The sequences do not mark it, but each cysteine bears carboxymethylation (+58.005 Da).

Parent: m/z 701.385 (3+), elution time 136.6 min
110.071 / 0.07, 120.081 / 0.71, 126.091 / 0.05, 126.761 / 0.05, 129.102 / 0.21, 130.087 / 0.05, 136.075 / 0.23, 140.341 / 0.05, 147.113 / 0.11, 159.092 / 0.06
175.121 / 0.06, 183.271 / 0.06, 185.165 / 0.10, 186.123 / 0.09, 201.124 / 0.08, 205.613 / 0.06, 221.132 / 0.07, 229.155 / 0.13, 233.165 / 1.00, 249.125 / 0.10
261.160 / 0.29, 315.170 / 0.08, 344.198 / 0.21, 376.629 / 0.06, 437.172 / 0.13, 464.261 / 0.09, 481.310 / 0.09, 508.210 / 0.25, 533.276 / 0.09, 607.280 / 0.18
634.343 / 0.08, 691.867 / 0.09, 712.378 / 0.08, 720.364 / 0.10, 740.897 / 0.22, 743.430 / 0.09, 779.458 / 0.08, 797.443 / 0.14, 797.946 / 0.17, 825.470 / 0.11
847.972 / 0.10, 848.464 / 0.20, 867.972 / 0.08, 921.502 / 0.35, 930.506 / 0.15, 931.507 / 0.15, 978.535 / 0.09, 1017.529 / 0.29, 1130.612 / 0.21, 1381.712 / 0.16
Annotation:
- 110.07: imm H
- 120.08: imm F
- 129.10: y1-H2O
- 130.09: y1-NH3
- 147.11: y1
- 201.12: int(IS)
- 221.13: int(FT-CO)
- 233.17: a2
- 249.13: int(FT)
- 261.16: b2
- 437.17: y3
- 508.21: y4
- 607.28: y5
- 634.34: y11++
- 720.36: y6
- 740.90: y14++
- 797.44: y15++
- 797.95: y15++ iso1
- 847.97: y16++
- 921.50: y17++
- 930.51: y8
- 931.51: y8 iso1
- 978.54: b18++
- 1017.53: y9
- 1130.61: y10
- 1381.71: y13
Ranked matches:
1. FIFTLVGGHISPLLVACEK - 99%
Molecular formula: C99H156N22O26S
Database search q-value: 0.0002
Protein match: 2-hydroxyacyl-CoA lyase 2 (ILVBL, A1L0T0)
Precursor neutral mass: 2101.133 Da

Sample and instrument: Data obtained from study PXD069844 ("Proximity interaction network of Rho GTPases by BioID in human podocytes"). The sample analysed here came from Homo sapiens. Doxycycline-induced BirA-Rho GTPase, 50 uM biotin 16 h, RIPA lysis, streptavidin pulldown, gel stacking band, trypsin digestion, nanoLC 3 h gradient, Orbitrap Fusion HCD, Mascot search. Experimental condition: material: immortalized podocytes, streptavidin pulldown. The peptides result from digestion with trypsin. MS used: Orbitrap Fusion.